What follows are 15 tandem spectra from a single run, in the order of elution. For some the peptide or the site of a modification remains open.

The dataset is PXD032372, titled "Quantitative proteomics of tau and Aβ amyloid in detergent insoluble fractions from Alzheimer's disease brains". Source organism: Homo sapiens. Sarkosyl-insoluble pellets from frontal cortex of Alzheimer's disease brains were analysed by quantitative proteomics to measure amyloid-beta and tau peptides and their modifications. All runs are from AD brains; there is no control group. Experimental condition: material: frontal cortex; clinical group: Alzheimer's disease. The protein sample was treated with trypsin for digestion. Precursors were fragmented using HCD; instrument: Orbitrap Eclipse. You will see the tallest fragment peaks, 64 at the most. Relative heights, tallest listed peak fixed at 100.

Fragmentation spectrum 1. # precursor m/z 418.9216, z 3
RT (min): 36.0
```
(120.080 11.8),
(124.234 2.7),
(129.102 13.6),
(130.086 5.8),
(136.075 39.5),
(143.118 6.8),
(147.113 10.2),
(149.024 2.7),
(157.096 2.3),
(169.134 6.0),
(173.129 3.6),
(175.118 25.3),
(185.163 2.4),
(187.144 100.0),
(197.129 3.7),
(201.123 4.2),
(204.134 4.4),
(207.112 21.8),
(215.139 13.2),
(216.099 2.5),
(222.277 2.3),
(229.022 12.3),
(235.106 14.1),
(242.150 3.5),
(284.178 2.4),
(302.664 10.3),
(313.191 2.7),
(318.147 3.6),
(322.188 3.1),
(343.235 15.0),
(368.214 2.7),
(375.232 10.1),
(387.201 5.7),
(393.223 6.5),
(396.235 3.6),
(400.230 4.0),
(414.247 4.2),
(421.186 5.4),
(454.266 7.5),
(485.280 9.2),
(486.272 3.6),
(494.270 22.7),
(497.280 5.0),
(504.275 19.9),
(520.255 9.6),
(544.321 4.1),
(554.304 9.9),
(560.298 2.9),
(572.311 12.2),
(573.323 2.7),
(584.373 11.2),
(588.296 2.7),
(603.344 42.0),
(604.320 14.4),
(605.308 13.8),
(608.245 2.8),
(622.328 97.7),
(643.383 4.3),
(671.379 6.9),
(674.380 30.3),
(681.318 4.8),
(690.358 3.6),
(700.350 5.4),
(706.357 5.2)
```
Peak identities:
- y1+, 147.11
- y3+, 343.24
- y5+, 584.37
- b4+, 414.25
- b5+, 485.28
- b6+, 572.31
- b7+, 671.38
- y1-H2O+, 129.10
- y1-NH3+, 130.09
- y4-NH3+, 454.27
- y5-NH3++, 284.18
- b2-NH3++, 120.08
- b4-H2O+, 396.24
- b6-H2O+, 554.30
- a6+, 544.32
- a7+, 643.38
Match: RVGTASVLQPVK
ID confidence: 85%
Mods: none
Molecular formula: C55H99N17O16
Theoretical neutral mass: 1253.7456 Da
Species: Homo sapiens
Apparently also in the isolation window: YAVESIR (2+, m/z 419.23): y1+ 175.12, b2+ 235.11, y3+ 375.23, y4+ 504.28, y5+ 603.34, y6+ 674.38

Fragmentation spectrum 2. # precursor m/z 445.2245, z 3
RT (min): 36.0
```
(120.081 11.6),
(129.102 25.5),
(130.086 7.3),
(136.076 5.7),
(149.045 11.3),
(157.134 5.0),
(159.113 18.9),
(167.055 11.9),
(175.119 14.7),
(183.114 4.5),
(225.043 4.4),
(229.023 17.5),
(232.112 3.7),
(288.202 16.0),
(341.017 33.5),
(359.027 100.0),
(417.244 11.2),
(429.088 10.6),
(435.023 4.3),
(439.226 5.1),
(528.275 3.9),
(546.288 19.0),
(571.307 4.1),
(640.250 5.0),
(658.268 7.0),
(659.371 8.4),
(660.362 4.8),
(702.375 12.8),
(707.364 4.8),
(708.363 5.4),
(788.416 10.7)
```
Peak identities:
- y1+, 175.12
- y2+, 288.20
- y3+, 417.24
- y4+, 546.29
- y5+, 659.37
- y6+, 788.42
- y4-H2O+, 528.28
- b6-NH3+, 658.27
Match: QDSSKELEELR
ID confidence: 98%
Mods: none
Molecular formula: C54H92N16O23
Theoretical neutral mass: 1332.6521 Da
Species: Homo sapiens

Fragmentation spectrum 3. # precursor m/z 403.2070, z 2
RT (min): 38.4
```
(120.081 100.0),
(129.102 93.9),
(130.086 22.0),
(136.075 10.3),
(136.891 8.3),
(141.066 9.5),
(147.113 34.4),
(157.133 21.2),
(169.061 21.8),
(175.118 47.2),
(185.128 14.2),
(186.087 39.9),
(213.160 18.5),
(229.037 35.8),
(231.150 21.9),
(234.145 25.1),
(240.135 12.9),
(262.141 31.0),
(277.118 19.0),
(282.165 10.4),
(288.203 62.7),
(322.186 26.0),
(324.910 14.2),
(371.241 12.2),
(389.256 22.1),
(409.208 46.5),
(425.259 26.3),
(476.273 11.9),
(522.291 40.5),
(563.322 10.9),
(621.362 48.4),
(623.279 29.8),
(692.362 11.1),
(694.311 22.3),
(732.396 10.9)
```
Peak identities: none made
Match: none found

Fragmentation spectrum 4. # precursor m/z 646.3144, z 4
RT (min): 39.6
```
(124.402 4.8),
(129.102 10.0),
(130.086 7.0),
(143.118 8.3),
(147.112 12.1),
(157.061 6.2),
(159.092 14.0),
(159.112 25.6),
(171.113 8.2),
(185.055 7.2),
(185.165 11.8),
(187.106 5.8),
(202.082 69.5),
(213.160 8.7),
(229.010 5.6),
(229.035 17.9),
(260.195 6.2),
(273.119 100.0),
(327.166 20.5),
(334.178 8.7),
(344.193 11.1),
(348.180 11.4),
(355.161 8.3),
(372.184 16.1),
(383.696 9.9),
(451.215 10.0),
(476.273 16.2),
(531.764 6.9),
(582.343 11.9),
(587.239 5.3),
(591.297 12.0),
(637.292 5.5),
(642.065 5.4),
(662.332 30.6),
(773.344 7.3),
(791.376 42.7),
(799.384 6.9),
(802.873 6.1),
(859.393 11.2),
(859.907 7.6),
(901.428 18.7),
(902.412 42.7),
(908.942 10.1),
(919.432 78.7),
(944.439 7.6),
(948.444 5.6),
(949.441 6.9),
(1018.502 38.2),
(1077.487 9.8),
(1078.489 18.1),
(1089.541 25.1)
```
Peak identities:
- y1+, 147.11
- y12++, 802.87
- y13++, 859.39
- y14++, 908.94
- y15++, 944.44
- y19+++, 799.38
- b2+, 187.11
- b6++, 348.18
- b7++, 383.70
- y1-H2O+, 129.10
- y1-NH3+, 130.09
- a2+, 159.11
- parent-NH3++++, 642.07
- immonium W, 159.09
Match: SVDKQHAVINYDQDRDEHWVK
ID confidence: 90%
Mods: none
Molecular formula: C112H168N34O37
Theoretical neutral mass: 2581.2310 Da
Species: Homo sapiens

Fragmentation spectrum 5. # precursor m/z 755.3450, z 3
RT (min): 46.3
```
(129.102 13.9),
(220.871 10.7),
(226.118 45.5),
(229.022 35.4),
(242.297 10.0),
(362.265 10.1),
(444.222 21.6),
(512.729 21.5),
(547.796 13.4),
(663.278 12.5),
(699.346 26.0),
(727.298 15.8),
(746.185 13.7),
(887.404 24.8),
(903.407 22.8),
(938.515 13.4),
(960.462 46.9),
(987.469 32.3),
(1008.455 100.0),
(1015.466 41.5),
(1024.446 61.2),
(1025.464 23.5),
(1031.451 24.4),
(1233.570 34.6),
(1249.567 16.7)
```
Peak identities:
- y6+, 727.30
- y9+, 1024.45
- y9++, 512.73
- y11+, 1249.57
- b4+, 444.22
- b7+, 699.35
- b9+, 887.40
- b10+, 1015.47
- y9-CH4SO+, 960.46
- a10+, 987.47
Match: DRTAPSAGMQPQPSLC[+57.0215]SSAM[+15.9949]R
ID confidence: 90%
Mods: carbamidomethylation on C16 and oxidation on M20
Molecular formula: C89H150N30O33S3
Theoretical neutral mass: 2263.0144 Da
Species: Homo sapiens

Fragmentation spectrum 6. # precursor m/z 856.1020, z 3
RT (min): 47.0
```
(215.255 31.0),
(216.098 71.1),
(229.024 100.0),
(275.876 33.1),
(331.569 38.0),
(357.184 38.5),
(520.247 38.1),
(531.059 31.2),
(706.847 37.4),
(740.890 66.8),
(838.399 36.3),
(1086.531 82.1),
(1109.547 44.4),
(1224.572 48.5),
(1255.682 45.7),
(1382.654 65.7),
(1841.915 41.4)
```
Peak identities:
- y12+, 1255.68
- y14++, 740.89
- b7++, 357.18
- b10+, 1086.53
- b13++, 706.85
- y8-NH3+, 838.40
Match: KSSSSVHLMEPQTTVVHNATDGIK
ID confidence: 60%

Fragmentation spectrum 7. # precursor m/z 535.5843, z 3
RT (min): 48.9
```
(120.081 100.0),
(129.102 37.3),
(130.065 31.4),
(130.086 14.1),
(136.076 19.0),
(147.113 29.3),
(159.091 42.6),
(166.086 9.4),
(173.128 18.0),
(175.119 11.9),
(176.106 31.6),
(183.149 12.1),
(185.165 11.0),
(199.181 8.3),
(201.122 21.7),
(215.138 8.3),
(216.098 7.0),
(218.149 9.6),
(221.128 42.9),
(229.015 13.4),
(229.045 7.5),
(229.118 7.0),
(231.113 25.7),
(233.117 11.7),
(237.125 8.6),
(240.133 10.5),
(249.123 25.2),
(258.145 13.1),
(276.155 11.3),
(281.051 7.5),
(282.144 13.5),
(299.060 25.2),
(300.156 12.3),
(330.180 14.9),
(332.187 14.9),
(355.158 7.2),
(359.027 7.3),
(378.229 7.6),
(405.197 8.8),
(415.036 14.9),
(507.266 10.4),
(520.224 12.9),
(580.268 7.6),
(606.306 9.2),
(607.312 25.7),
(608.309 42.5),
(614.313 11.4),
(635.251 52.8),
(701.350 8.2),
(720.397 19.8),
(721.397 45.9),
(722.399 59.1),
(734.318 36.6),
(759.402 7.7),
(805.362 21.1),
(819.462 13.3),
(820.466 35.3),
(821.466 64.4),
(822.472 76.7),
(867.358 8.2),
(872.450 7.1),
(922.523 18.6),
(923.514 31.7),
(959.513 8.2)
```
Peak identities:
- y1+, 147.11
- y2+, 276.16
- y3+, 405.20
- y4+, 520.22
- y5+, 635.25
- y6+, 734.32
- y7+, 805.36
- b5+, 614.31
- y1-H2O+, 129.10
- y1-NH3+, 130.09
- y2-H2O+, 258.15
- b3-NH3+, 355.16
- a2+, 216.10
- immonium W, 159.09
Match: NEKLEWAVDDEEK
ID confidence: 99%
Mods: none
Molecular formula: C69H105N17O27
Theoretical neutral mass: 1603.7366 Da
Species: Homo sapiens

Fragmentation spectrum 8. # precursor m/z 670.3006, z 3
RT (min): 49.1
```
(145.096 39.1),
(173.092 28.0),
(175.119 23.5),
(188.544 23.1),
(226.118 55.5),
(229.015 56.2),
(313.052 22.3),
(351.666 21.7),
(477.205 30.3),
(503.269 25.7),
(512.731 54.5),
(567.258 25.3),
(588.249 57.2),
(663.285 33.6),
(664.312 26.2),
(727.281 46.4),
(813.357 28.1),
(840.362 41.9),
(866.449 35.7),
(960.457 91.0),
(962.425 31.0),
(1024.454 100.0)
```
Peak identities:
- y1+, 175.12
- y5+, 567.26
- y6+, 727.28
- y7+, 840.36
- y9+, 1024.45
- y9++, 512.73
- b2+, 173.09
- y6-CH4SO+, 663.29
- y9-CH4SO+, 960.46
- a2+, 145.10
- internal QP, 226.12
- internal PSAGM[+15.9949]Q, 588.25
Match: TAPSAGM[+15.9949]QPQPSLC[+57.0215]SSAM[+15.9949]R
ID confidence: 90%
Mods: oxidation on M7, carbamidomethylation on C14 and oxidation on M18
Molecular formula: C79H133N25O30S3
Theoretical neutral mass: 2007.8812 Da
Species: Homo sapiens

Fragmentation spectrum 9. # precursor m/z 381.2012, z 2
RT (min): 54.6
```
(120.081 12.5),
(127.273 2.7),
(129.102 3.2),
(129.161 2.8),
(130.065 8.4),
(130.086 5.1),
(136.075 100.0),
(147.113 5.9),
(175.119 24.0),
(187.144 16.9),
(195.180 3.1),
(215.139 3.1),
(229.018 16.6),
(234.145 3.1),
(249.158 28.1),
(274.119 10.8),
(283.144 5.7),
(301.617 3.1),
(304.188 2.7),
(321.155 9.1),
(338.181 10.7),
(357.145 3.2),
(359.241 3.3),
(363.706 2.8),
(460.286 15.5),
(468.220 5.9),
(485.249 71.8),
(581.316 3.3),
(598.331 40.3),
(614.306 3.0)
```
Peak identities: none made
Match: not identified

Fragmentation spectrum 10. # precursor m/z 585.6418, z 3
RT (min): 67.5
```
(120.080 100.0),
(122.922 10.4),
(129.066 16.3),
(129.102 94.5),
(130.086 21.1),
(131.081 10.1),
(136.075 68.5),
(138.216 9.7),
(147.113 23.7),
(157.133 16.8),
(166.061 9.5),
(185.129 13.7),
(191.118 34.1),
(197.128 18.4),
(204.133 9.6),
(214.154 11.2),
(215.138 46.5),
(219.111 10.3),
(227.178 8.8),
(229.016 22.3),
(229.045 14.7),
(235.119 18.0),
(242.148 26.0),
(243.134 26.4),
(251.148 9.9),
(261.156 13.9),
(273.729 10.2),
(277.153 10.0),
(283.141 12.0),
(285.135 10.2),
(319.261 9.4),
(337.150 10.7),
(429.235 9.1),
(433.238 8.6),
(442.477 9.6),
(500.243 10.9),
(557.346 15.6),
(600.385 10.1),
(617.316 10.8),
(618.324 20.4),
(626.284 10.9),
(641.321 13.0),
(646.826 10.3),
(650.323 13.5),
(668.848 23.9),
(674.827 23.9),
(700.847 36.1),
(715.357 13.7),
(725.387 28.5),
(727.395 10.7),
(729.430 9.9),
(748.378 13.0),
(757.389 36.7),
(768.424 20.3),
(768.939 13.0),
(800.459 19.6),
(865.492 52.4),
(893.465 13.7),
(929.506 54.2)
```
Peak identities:
- y1+, 147.11
- y2+, 261.16
- y2++, 131.08
- y12++, 700.85
- y13++, 757.39
- b2+, 242.15
- y1-H2O+, 129.10
- y1-NH3+, 130.09
- y12-CH4SO++, 668.85
- y13-CH4SO++, 725.39
- y13-H2O++, 748.38
- a2+, 214.15
- immonium F, 120.08
- immonium Y, 136.08
Match: QLLEVVLAFGNYM[+15.9949]NK
ID confidence: 40%

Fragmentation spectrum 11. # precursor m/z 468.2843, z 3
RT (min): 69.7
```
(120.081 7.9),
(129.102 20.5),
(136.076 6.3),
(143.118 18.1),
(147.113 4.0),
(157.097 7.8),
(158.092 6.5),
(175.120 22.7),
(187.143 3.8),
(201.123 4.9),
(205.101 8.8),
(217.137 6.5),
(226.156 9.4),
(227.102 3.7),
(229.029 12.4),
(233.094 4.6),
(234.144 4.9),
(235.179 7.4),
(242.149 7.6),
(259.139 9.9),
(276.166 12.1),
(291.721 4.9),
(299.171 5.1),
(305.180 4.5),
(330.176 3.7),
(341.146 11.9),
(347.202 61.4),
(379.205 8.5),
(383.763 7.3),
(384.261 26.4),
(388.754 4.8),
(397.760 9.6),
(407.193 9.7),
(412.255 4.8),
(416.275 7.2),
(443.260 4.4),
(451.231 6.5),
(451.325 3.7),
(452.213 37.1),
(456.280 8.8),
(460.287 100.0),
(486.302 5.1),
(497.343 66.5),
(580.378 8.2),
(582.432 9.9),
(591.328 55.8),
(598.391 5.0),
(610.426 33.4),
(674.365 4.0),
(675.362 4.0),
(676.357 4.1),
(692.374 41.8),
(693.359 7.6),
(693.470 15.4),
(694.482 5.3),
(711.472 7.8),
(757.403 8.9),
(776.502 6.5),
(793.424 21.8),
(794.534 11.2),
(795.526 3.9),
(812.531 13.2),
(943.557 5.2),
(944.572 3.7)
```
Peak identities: none made
Match: unassigned

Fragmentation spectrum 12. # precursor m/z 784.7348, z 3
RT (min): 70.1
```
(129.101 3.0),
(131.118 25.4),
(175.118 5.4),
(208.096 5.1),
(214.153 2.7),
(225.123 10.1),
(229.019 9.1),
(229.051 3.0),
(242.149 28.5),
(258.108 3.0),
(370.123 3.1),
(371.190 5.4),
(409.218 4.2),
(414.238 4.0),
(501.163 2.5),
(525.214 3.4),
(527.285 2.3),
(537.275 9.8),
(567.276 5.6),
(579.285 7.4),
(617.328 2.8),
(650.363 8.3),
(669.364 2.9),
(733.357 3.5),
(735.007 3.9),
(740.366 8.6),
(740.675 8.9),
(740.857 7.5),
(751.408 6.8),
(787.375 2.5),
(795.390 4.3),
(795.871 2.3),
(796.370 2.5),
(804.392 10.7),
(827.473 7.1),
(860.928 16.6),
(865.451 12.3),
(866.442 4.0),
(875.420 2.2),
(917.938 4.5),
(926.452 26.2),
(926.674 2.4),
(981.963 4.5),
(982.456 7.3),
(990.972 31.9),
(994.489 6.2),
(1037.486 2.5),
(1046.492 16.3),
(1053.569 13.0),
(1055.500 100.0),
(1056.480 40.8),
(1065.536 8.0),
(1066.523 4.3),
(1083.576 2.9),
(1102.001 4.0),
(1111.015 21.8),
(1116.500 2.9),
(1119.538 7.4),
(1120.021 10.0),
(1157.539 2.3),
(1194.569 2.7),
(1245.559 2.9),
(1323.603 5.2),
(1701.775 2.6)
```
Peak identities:
- y1+, 175.12
- y6+, 617.33
- y8+, 827.47
- y8++, 414.24
- y10+, 1053.57
- y10++, 527.29
- b6+, 567.28
- b10+, 875.42
- b13+, 1157.54
Match: TPDGPVPGPGPQGAAPEPLGASVQR
ID confidence: 90%
Mods: none
Molecular formula: C102H162N30O34
Theoretical neutral mass: 2351.1870 Da
Species: Homo sapiens

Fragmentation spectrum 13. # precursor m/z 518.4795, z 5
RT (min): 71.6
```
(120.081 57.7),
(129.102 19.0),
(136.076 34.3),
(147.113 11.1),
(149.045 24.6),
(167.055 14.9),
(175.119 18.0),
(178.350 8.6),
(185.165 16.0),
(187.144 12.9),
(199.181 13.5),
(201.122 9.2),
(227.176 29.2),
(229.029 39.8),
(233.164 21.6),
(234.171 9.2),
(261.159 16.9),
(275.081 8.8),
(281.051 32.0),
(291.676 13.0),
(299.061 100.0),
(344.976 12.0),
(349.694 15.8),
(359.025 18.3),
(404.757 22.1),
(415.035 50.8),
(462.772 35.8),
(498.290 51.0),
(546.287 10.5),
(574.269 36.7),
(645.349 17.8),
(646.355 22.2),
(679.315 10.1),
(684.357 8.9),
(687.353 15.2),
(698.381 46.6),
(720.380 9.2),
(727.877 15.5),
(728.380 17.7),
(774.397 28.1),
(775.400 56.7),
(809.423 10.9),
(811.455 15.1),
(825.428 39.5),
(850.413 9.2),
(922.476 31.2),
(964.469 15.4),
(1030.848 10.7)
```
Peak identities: none made
Match: none found

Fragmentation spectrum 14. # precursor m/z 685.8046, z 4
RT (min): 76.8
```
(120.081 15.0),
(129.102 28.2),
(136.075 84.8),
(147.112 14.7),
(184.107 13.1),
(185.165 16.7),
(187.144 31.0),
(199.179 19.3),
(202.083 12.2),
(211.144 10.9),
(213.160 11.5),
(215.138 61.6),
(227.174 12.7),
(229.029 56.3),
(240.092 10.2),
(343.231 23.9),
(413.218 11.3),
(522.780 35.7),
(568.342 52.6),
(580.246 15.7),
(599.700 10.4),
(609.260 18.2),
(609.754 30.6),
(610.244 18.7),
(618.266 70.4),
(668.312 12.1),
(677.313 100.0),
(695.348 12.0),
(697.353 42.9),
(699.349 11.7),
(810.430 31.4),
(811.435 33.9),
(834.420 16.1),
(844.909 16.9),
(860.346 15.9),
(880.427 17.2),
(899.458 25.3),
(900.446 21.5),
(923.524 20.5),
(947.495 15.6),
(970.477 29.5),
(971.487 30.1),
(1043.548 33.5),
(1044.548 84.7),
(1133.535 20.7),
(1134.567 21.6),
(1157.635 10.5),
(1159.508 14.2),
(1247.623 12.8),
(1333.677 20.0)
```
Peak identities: none made
Match: none found
Some peaks fit a peptide that may have been co-isolated: DLKPENILYADDTPGAPVK (3+, m/z 686.02): y1+ 147.11, y3+ 343.23, y6+ 568.34, b6+ 697.35, b7+ 810.43, b8+ 923.52, y10+ 970.48

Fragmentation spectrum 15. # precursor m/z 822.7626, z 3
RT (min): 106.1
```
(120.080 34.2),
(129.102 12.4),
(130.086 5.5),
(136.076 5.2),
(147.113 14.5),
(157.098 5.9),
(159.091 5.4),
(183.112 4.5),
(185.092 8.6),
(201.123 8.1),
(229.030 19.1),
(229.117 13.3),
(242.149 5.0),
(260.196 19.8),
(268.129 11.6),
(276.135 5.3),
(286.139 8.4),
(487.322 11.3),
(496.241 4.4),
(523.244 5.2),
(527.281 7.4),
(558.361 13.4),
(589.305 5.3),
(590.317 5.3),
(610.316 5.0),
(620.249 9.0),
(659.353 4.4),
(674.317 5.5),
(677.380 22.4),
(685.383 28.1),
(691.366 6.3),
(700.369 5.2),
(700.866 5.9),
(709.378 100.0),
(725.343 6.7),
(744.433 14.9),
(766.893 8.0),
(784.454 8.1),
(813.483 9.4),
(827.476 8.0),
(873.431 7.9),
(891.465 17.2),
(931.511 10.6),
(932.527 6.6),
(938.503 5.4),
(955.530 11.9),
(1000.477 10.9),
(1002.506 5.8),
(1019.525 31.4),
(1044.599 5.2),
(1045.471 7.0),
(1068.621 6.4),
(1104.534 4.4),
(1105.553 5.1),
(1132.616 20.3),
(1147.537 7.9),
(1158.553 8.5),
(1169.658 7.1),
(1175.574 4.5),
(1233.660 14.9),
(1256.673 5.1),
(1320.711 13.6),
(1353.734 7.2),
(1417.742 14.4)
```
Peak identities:
- y1+, 147.11
- y2+, 260.20
- y6+, 685.38
- y7+, 784.45
- y8+, 931.51
- y9+, 1044.60
- b2+, 276.14
- b10+, 1000.48
- b11+, 1147.54
- b16++, 891.47
- y1-H2O+, 129.10
- y1-NH3+, 130.09
- internal AVD, 286.14
- immonium F, 120.08
Match: KM[+15.9949]PPSASAVDFFQLFVPDNVLK
ID confidence: 90%
Mods: oxidation on M2
Molecular formula: C115H176N26O32S
Theoretical neutral mass: 2465.2665 Da
Species: Homo sapiens
Apparently also in the isolation window: IDPSTLQM[+15.9949]WANILK (2+, m/z 823.44): b2+ 229.12, y4+ 487.32, y5+ 558.36, y6+ 744.43, y8+ 1019.53, y9+ 1132.62, y10+ 1233.66, y12+ 1417.74